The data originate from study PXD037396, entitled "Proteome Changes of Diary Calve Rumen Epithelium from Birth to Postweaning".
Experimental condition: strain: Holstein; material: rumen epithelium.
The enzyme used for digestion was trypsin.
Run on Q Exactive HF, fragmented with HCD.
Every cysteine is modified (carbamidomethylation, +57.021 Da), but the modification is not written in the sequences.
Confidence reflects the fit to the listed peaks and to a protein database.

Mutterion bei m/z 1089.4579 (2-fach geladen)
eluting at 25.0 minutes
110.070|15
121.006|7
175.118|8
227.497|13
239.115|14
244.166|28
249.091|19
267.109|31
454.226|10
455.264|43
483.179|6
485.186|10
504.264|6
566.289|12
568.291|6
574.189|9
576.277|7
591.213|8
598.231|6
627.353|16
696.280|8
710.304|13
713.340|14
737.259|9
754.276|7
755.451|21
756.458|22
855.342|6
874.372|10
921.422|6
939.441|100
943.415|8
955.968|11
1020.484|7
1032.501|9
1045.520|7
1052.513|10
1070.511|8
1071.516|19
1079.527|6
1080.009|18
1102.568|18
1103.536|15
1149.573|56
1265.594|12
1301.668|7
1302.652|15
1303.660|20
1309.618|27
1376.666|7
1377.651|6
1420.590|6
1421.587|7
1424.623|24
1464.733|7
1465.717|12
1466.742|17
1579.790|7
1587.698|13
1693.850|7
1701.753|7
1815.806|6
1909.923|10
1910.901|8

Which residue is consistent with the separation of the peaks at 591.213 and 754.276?
It works out to 163.063, which fits tyrosine (Y) (residue mass 163.063).

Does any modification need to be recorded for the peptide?
Yes. On the peptide: oxidation on M1.

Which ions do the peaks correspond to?
y2 244.166
y4 455.264
y6 713.340
y8 939.441
y9 1052.513
y10 1149.573
y11 1309.618
y12 1424.623
y13 1587.698
y14 1701.753
y15 1815.806
b2 249.091
b5 591.213
b6 754.276
y5-H2O 566.289
y8-H2O 921.422
b5-NH3 574.189
b6-NH3 737.259
int PEEE 485.186
int PEEEPN 696.280

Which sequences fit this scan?
M(+15.99)TNNNYDCPLPEEEPNPK
Reliability: 0.99
Close rivals: nothing close

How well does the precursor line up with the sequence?
Taking 1089.4593 as the calculated m/z, the error equals -1.3 ppm.